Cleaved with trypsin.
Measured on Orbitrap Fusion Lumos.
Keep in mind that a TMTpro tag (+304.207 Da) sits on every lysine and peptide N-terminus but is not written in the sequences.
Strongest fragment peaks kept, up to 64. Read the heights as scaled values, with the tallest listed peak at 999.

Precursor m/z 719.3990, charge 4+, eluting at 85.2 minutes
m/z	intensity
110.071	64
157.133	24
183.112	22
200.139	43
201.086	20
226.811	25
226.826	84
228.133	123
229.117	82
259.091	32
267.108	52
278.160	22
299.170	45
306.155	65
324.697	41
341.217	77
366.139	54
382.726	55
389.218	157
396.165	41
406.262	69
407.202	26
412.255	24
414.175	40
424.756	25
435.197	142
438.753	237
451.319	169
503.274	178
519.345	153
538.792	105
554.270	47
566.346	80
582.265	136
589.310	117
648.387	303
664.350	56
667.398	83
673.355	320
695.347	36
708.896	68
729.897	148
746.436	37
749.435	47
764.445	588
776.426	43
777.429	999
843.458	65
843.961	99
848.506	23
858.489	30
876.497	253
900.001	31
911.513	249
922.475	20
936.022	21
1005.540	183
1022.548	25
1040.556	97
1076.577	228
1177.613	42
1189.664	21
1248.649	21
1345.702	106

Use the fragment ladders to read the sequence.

Precursor record: m/z 719.3990 | charge 4+ | neutral mass 2873.567 Da.

The y ladder begins at 19.018 (water plus a proton) and is read from the C-terminus:
y1 451.319: +432.301 = K(+304.21)
y2 566.346: +115.027 = D
y3 667.398: +101.052 = T
y4 764.445: +97.047 = P
y5 911.513: +147.068 = F
y6 1040.556: +129.043 = E
y7 1177.613: +137.057 = H
y8 1248.649: +71.036 = A
y9 1345.702: +97.053 = P
How far from the last y ion to MH+? 1528.87 = a gap of unknown composition

b series, N-terminal end first, starting from the mass of a proton (1.007):
b1 406.262: +405.255 = T with the terminal +304.21
b2 519.345: +113.083 = L/I
b3 648.387: +129.042 = E
b4 777.429: +129.042 = E
b5 876.497: +99.068 = V
b6 1005.540: +129.043 = E
b7 1076.577: +71.037 = A
b8 1189.664: +113.087 = L/I

Between the cleavages of b 1189.664 and y 1345.702, by the precursor mass: 340.22 = a gap of unknown composition

Putting the steps together: TLEEVEAL<340.22>PAHEFPTDK. This is not a full sequence. L = Leu or Ile.

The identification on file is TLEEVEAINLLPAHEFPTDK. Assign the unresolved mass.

The gap of 340.22 is NLL, calculated 340.211.
Its calculated mass is 2873.567 Da, and the precursor gives 2873.567.

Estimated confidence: 0.99
Peak assignments: y1 (451.319), y2 (566.346), y3 (667.398), y4 (764.445), y4^2 (382.726), y5 (911.513), y6 (1040.556), y7 (1177.613), y7^2 (589.310), y8 (1248.649), y9 (1345.702), y9^2 (673.355), y10^2 (729.897), y12^2 (843.458), y13^2 (900.001), b1 (406.262), b2 (519.345), b3 (648.387), b4 (777.429), b5 (876.497), b6 (1005.540), b7 (1076.577), b8 (1189.664), y4-18 (746.436), y6-18 (1022.548), y9-18^2 (664.350), b5-18 (858.489), a4 (749.435), a5 (848.506), internal IN-28 (200.139), internal EA (201.086), internal IN (228.133), internal EV (229.117), internal EE (259.091), internal HE (267.108), internal AIN (299.170), internal PAH (306.155), internal INL (341.217), internal HEF-18 (396.165), internal AINL (412.255), internal HEF (414.175), internal PAHE (435.197), internal PAHEF (582.265), imm(H) (110.071), y12^2 isotope (843.961)